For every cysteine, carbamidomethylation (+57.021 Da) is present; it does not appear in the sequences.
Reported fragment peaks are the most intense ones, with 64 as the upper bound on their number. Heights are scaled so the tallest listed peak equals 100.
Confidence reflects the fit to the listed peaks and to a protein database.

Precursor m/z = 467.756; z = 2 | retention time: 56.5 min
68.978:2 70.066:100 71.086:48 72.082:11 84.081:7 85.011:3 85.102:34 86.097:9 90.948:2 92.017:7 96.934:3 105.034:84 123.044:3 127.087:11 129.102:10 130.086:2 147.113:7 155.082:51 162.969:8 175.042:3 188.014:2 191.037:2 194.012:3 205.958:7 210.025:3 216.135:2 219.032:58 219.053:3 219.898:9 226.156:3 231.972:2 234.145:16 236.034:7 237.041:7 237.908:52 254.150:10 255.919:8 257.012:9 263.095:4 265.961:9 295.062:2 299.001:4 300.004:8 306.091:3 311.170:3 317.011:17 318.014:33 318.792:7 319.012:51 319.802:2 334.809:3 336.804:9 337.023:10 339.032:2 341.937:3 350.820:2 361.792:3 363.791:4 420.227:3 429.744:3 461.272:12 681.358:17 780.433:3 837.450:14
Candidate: PGVGYGGLSK
Chance of being right: 99%
PTMs: none
Matched intensity: 34%
Measured neutral mass: 933.497 Da
Order not shown by the fragments: G6-L8
Peak assignments: 70.066: immonium P, 72.082: immonium V, 84.081: immonium K-NH3, 86.097: immonium L/I, 127.087: a(2), 129.102: y(1)-H2O, 130.086: y(1)-NH3, 147.113: y(1), 155.082: b(2), 216.135: y(2)-H2O, 226.156: a(3), 234.145: y(2), 254.150: b(3), 311.170: b(4), 461.272: y(5), 681.358: y(7), 780.433: y(8), 837.450: y(9)

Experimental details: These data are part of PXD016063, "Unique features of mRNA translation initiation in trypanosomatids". Species in the dataset: Leishmania tarentolae and Trypanosoma cruzi strain CL Brener. The study determines the cryo-EM structure of the 43S pre-initiation complex from Trypanosoma cruzi and compares features with mammals. Mass spectrometry identified the protein composition of purified initiation complexes, including a kinetoplastid-specific DDX60-like helicase. The peptides result from digestion with trypsin. Acquired on Q Exactive.